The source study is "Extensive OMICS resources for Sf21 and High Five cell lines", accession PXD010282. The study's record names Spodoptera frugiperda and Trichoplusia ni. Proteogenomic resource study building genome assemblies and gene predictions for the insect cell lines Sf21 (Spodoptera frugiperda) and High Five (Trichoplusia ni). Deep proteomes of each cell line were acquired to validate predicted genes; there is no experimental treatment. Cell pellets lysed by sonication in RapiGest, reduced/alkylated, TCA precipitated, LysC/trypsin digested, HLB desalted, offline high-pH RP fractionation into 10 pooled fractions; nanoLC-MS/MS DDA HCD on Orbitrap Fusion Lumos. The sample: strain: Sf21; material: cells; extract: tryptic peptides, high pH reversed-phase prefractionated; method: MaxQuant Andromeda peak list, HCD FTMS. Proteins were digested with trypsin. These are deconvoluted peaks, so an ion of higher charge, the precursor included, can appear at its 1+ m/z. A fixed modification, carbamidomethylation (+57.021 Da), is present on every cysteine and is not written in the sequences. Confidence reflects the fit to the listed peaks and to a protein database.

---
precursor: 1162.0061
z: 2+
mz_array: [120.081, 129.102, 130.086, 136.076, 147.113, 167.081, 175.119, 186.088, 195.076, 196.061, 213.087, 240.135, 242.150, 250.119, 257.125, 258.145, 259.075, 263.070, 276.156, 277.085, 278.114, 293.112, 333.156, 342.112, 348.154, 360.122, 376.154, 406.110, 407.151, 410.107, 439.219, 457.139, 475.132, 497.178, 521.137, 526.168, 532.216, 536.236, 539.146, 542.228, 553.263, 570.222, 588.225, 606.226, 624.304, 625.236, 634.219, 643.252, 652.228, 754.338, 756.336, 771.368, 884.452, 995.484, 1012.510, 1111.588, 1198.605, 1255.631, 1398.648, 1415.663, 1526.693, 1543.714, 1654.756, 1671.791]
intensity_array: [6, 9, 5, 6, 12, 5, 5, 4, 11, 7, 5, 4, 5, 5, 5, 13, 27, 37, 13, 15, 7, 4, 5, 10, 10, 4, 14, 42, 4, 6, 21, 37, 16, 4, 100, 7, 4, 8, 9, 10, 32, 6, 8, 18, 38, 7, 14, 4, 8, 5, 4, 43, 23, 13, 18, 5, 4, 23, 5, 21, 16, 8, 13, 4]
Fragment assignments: y1+ +K 147.11 | y2+ +E 276.16 | y3+ +Y 439.22 | y4+ +N 553.26 | y5+ +A 624.30 | y6+ +F 771.37 | y7+ +L 884.45 | y8+ +Q 1012.51 | y9+ +V 1111.59 | y10+ +S 1198.61 | y11+ +G 1255.63 | y12+ +C 1415.66 | y13+ +Q 1543.71 | y14+ +Q 1671.79 | b2+ +EM[Oxidation] 277.09 | b4+ +M[Oxidation]D 539.15 | b5+ +I 652.23 | y1-H2O+ 129.10 | y1-NH3+ 130.09 | y2-H2O+ 258.15 | y4-NH3+ 536.24 | y6-NH3+ 754.34 | y8-NH3+ 995.48 | y12-NH3+ 1398.65 | y13-NH3+ 1526.69 | y14-NH3+ 1654.76 | b2-CH4SO+ 213.09 | b2-H2O+ 259.08 | b3-CH4SO+ 360.12 | b3-H2O+ 406.11 | b4-H2O+ 521.14 | b5-H2O+ 634.22 | int. AN 186.09 | int. IQ 242.15 | int. NY-CO 250.12 | int. QQ 257.13 | int. M[Oxidation]D 263.07 | int. NY 278.11 | int. YE 293.11 | int. FAN 333.16 | int. M[Oxidation]DI 376.15 | int. M[Oxidation]M[Oxidation]D 410.11 | imm. F 120.08 | imm. Y 136.08
Peptide matches:
  EM[Oxidation]M[Oxidation]DIQQCGSVQLFANYEK, 99%
PTMs: oxidation on M2 and oxidation on M3; Calculated monoisotopic mass: 2321.9967 Da; Mass error: +0.4 ppm; Matched intensity: 79%; Cleavages seen: 16 of 18; Protein match: (S)-3-amino-2-methylpropionate transaminase (LOC118266959, A0A9R0F161); Residues: 58-76; Protein's organism: Spodoptera frugiperda; Precursor neutral mass: 2321.998 Da; Order taken from the database: E1-M2, M3-D4